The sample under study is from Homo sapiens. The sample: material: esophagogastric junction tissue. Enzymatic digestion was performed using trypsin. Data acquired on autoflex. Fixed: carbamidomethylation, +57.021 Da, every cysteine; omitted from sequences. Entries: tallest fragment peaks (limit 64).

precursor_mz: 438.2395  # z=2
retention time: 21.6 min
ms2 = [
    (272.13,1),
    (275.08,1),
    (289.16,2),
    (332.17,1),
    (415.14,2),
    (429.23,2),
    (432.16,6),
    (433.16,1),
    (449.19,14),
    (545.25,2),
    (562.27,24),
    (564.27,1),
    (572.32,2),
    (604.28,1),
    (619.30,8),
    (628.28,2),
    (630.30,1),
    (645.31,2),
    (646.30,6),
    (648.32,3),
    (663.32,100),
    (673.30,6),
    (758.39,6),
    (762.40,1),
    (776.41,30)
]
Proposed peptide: VLTLCNR (0.99)
PTMs: only the fixed ones; Theoretical neutral mass: 874.4695 Da; Intensity explained: 87%; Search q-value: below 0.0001; Protein's organism: Homo sapiens; Order taken from the database: N6-R7
Ion assignments:
ion	m/z
y5	663.32
y6	776.41
y4	562.27
y3	449.19
y6-H2O	758.39
y3-NH3	432.16
y5-NH3	646.30
y4-NH3	545.25
y5-H2O	645.31
parent-H2O²⁺	429.23
y2	289.16
y5²⁺	332.17
y2-NH3	272.13
internal-CN	275.08